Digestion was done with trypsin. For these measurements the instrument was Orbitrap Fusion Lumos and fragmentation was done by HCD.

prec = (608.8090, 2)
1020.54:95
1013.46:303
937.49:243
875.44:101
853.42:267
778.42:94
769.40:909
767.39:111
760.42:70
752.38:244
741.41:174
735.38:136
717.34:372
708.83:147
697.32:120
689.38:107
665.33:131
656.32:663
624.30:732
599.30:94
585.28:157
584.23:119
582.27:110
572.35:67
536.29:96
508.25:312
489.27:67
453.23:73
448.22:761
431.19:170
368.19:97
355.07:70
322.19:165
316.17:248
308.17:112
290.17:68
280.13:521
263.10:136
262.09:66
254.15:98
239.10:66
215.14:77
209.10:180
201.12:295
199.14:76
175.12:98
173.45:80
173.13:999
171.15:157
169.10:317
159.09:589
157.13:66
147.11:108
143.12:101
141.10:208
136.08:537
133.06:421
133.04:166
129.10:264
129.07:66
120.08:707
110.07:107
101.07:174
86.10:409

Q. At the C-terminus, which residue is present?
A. Asparagine (N)

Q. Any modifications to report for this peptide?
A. Negative.

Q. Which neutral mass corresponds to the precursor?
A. By the relation M = (m/z − 1.00728) × 2, M is 1215.603 Da.

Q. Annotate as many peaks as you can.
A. 86.10 -> Imm-L/I, 110.07 -> Imm-H, 120.08 -> Imm-F, 133.06 -> y1, 136.08 -> Imm-Y, 141.10 -> int PA-CO, 143.12 -> a2, 169.10 -> int PA, 263.10 -> y2-NH3, 280.13 -> y2, 308.17 -> b3, 316.17 -> int PAF, 431.19 -> y4-NH3, 448.22 -> y4, 585.28 -> b6, 656.32 -> b7, 741.41 -> a8, 769.40 -> b8, 937.49 -> b10

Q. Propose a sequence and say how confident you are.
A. AVHGGYAIPAFN
Certainty: 99%

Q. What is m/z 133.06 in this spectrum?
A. m/z 133.06 corresponds to y1, i.e. the last residue (N), charge 1+.